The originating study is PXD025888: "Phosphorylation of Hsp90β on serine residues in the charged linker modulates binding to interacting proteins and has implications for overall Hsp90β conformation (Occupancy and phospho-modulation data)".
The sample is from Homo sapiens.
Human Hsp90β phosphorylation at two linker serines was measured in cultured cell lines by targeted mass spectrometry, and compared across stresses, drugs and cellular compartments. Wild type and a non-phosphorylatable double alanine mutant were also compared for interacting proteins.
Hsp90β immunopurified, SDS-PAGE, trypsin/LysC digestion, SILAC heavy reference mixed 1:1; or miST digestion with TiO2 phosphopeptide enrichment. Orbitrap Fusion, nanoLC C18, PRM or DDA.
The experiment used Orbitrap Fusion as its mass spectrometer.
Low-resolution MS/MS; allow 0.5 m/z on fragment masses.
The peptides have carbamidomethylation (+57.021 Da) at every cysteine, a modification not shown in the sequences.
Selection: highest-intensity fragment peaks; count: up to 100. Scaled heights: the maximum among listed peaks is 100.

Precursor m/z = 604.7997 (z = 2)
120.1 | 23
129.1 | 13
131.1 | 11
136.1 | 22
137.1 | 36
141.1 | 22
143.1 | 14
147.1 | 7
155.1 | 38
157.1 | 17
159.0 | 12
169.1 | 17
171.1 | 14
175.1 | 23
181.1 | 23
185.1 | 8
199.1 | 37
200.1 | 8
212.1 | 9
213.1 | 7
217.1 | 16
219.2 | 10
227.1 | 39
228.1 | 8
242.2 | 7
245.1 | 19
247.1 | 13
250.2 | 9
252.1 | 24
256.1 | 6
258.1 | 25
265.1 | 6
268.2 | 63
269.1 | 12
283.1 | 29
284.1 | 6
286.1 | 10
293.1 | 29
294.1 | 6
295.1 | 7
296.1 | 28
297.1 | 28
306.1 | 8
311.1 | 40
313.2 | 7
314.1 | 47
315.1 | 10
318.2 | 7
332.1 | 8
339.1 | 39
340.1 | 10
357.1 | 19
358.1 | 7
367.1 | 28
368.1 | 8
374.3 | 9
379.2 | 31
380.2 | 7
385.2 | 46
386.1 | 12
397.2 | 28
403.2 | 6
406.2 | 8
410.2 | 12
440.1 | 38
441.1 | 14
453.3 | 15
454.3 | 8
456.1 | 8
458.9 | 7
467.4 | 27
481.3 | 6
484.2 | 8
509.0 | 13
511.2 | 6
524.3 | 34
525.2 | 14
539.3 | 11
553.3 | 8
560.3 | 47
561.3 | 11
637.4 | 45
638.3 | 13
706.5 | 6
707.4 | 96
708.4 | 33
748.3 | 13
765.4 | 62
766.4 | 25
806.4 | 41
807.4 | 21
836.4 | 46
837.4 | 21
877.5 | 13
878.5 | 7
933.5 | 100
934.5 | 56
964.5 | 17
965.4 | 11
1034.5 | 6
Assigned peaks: 155.1 y1 +K[+8.0142]; 268.2 y2 +L; 397.2 y3 +E; 560.3 y4 +Y; 707.4 y5 +F; 806.4 y6 +V; 877.5 y7 +A; 964.5 y8 +S; 245.1 b2 +ED; 332.1 b3 +S; 403.2 b4 +A; 137.1 y1-H2O; 250.2 y2-H2O; 227.1 b2-H2O; 314.1 b3-H2O; 385.2 b4-H2O; 484.2 b5-H2O; 217.1 a2; 120.1 immonium F; 136.1 immonium Y; 386.1 b4-H2O 13C; 561.3 y4 13C; 708.4 y5 13C; 807.4 y6 13C; 878.5 y7 13C; 965.4 y8 13C
Candidates:
* EDSAVFYELK[+8.0142] (prob. 99%)
Modifications: a heavy SILAC label on K10; Mass error: -0.3 ppm; Explained intensity: 35%; Order not shown by the fragments: E1-D2